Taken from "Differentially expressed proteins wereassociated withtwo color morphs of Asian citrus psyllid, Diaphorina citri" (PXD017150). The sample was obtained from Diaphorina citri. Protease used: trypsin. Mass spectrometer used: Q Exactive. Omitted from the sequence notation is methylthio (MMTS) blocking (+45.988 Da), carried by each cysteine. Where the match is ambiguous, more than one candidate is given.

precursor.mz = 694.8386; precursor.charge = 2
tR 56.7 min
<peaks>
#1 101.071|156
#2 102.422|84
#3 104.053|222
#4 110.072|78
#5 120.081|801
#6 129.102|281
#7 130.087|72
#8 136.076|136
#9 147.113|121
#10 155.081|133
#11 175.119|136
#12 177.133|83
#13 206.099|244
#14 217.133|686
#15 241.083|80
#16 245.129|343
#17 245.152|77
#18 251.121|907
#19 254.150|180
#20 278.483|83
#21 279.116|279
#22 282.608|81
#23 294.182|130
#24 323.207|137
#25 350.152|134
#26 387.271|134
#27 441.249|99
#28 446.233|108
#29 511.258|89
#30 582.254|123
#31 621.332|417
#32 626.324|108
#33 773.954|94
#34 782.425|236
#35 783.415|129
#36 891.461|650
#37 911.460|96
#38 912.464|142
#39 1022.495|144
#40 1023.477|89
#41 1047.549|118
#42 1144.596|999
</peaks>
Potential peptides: {"MFAQEGVNAFFK": 0.99}
Chemical formula: C65H93N15O17S | Calculated monoisotopic mass: 1387.6595 Da | Matched intensity: 41% | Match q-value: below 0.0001 | Residues the ladder does not order: M1-F2, G6-V7, N8-A9
Fragment matches:
immonium Q 101.071
immonium M 104.053
immonium F 120.081
y1-H2O 129.102
y1-NH3 130.087
y1 147.113
a2 251.121
b2 279.116
y2 294.182
b3 350.152
y3 441.249
y9-H2O 2+ 511.258
y5 626.324
y7 782.425
y8 911.460
y9-NH3 1022.495